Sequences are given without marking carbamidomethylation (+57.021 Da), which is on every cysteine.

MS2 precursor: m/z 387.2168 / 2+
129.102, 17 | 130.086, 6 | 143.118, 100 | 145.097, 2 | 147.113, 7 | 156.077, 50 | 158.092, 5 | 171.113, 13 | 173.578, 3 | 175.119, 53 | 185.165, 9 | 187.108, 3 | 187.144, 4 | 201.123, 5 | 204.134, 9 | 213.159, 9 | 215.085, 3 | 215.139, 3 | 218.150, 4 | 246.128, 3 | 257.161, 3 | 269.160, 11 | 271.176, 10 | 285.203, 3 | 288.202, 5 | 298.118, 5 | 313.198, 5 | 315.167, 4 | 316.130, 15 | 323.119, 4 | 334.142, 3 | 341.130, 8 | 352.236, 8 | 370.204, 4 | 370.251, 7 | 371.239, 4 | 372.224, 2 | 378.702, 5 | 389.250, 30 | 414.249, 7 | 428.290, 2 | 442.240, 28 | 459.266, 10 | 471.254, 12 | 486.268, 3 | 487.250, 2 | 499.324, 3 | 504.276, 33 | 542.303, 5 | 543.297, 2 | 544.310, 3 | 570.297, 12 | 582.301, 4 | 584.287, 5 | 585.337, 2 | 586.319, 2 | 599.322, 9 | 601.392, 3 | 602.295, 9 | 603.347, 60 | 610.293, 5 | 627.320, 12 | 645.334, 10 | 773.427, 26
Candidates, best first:
- RGVEQGK | 90%
PTMs: none
Monoisotopic mass: 772.4192 Da
Protein's organism: Schaalia odontolytica
Precursor neutral mass: 772.419 Da
Peak identities:
129.102	y1-H2O
130.086	y1-NH3
147.113	y1
187.108	y2-NH3
204.134	y2
285.203	a3
313.198	b3
315.167	y3-NH3
378.702	prec-NH3++
414.249	a4
442.240	b4
542.303	a5
570.297	b5
599.322	a6
610.293	b6-NH3
627.320	b6
773.427	prec

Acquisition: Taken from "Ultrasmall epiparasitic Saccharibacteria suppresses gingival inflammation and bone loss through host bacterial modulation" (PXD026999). The origin of the sample is Schaalia odontolytica. Conditions of this sample: material: cell wall; medium: brain heart infusion (BHI) broth; time: 24 h growth; extract: mutanolysin-released cell wall proteins. Digested with trypsin. The instrument in this experiment was Orbitrap Fusion.